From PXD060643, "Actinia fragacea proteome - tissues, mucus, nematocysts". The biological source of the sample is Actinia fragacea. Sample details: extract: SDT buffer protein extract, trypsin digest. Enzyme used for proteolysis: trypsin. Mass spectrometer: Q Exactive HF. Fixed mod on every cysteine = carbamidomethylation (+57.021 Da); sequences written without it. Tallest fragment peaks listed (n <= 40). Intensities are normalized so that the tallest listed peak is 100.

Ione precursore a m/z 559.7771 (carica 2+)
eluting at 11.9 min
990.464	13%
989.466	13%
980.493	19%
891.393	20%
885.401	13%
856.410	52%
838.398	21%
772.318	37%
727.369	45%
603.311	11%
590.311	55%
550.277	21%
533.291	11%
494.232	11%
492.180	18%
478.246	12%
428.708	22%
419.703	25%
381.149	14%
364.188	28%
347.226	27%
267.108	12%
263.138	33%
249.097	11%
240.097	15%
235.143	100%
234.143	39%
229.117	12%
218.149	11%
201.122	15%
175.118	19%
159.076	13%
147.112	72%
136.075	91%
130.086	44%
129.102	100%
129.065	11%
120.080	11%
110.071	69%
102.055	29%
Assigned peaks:
* 147.112 = y1 +K
* 234.143 = y2 +S
* 347.226 = y3 +L
* 533.291 = y5 +AD
* 590.311 = y6 +G
* 727.369 = y7 +H
* 364.188 = y7²⁺
* 856.410 = y8 +E
* 428.708 = y8²⁺
* 478.246 = y9²⁺ +V
* 263.138 = b2 +YV
* 772.318 = b7
* 885.401 = b8 +L
* 129.102 = y1-H2O
* 130.086 = y1-NH3
* 838.398 = y8-H2O
* 419.703 = y8-H2O²⁺
* 235.143 = a2
* 129.065 = int. GA
* 201.122 = int. LS
* 229.117 = int. VE
* 249.097 = int. EH-H2O
* 267.108 = int. EH
* 381.149 = int. HGAD
* 102.055 = immonium E
* 110.071 = immonium H
* 136.075 = immonium Y
Best candidate: YVEHGADLSK - high, 99%
PTMs: none | Calculated monoisotopic mass: 1117.5404 Da | Share of listed intensity explained: 84% | Backbone bonds with an ion: 8 of 9 | Protein match: 50 kDa hatching enzyme-like (LOC116286565, A0A6P8GZR6)